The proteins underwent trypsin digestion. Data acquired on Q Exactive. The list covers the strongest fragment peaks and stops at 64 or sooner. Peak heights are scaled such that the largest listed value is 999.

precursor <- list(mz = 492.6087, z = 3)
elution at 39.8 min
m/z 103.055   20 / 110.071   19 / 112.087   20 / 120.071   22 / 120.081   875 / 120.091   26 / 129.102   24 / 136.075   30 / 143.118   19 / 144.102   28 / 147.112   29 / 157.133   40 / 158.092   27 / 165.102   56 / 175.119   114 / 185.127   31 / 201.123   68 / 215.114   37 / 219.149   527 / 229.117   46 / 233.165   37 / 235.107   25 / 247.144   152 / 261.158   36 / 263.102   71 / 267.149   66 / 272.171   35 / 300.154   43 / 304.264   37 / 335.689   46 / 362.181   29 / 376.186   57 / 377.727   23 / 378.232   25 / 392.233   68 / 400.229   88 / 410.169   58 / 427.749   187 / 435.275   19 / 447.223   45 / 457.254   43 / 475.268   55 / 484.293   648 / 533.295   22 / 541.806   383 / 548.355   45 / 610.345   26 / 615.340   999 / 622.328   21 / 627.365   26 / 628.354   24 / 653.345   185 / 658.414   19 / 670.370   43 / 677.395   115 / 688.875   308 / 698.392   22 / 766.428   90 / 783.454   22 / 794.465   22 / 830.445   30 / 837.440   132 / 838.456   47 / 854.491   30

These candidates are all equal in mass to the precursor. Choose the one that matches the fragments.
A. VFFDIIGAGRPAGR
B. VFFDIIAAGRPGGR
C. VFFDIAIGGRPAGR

VFFDIAIGGRPAGR, listed as C. Number of matched b and y ions: 10 for A, 11 for B and 14 for C.

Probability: 0.99
Ion assignments: {"175.119": "y1", "400.229": "y4", "670.370": "y7", "335.689": "y7^2+", "783.454": "y8", "392.233": "y8^2+", "854.491": "y9", "427.749": "y9^2+", "484.293": "y10^2+", "541.806": "y11^2+", "615.340": "y12^2+", "688.875": "y13^2+", "247.144": "b2", "622.328": "b5", "158.092": "y1-NH3", "215.114": "y2-NH3", "653.345": "y7-NH3", "766.428": "y8-NH3", "533.295": "y11-NH3^2+", "219.149": "a2", "157.133": "internal IA-CO", "185.127": "internal IA", "201.123": "internal DI-CO", "229.117": "internal DI", "235.107": "internal FD-CO", "263.102": "internal FD", "300.154": "internal DIA", "376.186": "internal FDI", "410.169": "internal FFD", "447.223": "internal FDIA", "112.087": "imm. R-NH3", "120.081": "imm. F"}